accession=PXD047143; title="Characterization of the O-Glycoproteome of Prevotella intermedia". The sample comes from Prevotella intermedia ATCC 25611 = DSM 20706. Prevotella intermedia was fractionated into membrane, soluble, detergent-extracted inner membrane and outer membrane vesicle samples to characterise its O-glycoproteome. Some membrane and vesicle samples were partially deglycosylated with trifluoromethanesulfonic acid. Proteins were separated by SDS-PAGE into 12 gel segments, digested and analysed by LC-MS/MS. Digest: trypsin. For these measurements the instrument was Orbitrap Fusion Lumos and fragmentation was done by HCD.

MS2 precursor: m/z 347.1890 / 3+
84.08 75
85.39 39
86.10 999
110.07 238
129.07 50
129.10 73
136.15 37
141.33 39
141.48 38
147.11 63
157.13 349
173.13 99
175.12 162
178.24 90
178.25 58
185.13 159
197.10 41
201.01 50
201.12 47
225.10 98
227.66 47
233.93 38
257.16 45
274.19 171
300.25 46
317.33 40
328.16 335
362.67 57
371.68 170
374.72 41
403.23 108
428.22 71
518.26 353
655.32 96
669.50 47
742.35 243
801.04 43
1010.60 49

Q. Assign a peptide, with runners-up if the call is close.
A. IALSHDEVR - 99%

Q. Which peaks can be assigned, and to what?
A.
86.10 L/I immonium
518.26 y4
157.13 a2
328.16 y5++
742.35 y6
110.07 H immonium
274.19 y2
371.68 y6++
175.12 y1
185.13 b2
403.23 y3
173.13 internal LS-CO
225.10 internal SH
655.32 y5
428.22 y7++
362.67 y6-H2O++
201.12 internal LS
257.16 y2-NH3
197.10 internal SH-CO